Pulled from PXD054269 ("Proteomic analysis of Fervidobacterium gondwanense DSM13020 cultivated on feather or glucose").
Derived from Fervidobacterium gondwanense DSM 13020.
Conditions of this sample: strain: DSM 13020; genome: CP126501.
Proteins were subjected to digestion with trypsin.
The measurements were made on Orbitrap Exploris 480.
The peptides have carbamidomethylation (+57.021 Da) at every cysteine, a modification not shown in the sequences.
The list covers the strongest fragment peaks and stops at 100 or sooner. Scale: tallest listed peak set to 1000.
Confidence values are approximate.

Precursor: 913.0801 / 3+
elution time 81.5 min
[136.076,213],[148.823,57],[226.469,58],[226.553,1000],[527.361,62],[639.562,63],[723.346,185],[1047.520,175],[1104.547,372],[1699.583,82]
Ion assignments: Imm-Y at 136.08 | y6 at 723.35 | y9 at 1047.52 | y10 at 1104.55
Leading candidate: YLCECIDSGYVSSVGPNIGTFENR [weak]